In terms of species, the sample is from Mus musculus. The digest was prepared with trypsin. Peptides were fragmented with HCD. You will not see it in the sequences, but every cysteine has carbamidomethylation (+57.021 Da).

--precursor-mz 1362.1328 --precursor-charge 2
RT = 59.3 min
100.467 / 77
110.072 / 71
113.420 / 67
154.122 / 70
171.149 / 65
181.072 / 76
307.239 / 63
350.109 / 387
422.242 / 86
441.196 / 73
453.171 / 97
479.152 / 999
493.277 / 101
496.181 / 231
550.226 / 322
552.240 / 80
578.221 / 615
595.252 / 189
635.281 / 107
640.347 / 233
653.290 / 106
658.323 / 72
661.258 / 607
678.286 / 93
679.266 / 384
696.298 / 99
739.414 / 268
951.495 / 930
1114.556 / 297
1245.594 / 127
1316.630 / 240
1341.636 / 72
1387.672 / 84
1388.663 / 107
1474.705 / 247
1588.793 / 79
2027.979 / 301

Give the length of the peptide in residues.
The peptide has 24 residues.

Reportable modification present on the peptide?
Yes, modified as follows: carbamylation on the N-terminus.

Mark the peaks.
y(3) 422.242, y(4) 493.277, y(5) 640.347, y(6) 739.414, y(8) 951.495, y(9) 1114.556, y(10) 1245.594, y(11) 1316.630, y(12) 1387.672, y(13) 1474.705, y(18) 2027.979, b(1) 181.072, b(4) 496.181, b(5) 595.252, b(6) 696.298, b(6)-H2O 678.286, PEDV internal 441.196, PDVFAQ internal 658.323, imm(H) 110.072

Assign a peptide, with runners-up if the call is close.
[Carbamyl]-HGEEVTPEDVLSAAMYPDVFAQFK (fairly confident, 90%)

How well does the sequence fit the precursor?
Against the calculated m/z of 1362.1365, the error is -2.7 ppm.